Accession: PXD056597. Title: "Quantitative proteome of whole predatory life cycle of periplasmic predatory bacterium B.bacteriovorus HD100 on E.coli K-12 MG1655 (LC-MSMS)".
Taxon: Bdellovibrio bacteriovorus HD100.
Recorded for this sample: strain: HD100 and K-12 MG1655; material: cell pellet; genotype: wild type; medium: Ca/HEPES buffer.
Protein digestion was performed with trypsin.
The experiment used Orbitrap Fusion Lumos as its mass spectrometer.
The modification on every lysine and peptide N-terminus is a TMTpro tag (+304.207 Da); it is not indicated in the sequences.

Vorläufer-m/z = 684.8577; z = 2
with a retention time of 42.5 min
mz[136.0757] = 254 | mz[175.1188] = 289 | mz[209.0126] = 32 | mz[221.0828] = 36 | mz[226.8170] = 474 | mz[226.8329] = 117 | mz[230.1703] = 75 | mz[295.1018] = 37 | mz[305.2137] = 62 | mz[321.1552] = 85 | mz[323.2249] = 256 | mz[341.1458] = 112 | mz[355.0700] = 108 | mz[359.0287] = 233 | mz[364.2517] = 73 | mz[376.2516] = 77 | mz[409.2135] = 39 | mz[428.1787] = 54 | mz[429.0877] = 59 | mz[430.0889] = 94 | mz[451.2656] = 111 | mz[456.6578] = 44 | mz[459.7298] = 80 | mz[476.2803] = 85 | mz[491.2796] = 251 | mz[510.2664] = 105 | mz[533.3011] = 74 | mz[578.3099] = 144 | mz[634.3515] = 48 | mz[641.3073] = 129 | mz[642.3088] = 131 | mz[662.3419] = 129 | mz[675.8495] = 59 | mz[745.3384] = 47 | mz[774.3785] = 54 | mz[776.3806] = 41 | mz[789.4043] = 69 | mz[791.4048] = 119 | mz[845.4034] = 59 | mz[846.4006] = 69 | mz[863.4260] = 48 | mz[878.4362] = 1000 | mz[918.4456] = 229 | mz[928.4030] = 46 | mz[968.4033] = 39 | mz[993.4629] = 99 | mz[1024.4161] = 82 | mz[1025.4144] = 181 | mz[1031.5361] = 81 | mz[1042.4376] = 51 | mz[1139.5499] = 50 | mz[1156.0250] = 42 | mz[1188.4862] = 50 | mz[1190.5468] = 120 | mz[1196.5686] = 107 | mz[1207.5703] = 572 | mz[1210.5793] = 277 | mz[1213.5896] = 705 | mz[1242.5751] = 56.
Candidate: ADSPNEIYR - confident
Bond coverage: 7 of 8
Organism: Bdellovibrio bacteriovorus
Neutral mass: 1367.701 Da
Stretches of unproven order: P4-N5
Labelled peaks: y1 175.12 | y3 451.27 | y6 791.40 | y7 878.44 | y8 993.46 | b1 376.25 | b2 491.28 | b3 578.31 | b5 789.40 | b6 918.45 | b7 1031.54 | y2-NH3 321.16 | y6-NH3 774.38 | precursor-H2O++ 675.85 | internal PNE 341.15 | internal SPNE 428.18 | immonium Y 136.08 | intact tag 305.21